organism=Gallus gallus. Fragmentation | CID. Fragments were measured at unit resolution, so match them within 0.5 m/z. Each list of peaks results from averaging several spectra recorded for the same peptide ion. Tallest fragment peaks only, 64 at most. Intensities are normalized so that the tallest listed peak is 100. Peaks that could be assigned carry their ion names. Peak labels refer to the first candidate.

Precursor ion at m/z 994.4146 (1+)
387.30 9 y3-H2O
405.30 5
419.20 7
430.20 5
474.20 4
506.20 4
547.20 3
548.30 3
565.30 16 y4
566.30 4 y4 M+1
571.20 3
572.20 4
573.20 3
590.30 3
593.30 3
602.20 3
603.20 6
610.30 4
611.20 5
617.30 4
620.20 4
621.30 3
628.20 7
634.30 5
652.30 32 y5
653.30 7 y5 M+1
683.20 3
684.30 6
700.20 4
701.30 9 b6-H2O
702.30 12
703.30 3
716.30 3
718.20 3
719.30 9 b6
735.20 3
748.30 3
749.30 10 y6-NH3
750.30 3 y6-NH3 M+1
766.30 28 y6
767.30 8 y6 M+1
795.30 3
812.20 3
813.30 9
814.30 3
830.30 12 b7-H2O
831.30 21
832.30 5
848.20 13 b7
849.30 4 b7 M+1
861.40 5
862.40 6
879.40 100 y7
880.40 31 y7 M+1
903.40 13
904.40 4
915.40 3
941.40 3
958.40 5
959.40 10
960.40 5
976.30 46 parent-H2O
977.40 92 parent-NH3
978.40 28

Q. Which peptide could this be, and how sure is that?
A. {"DLNSC[+57.0215]EEK": "secure"}

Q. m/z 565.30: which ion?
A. The signal at m/z 565.30 is annotated y4: the last 4 residues (CEEK), charge 1+.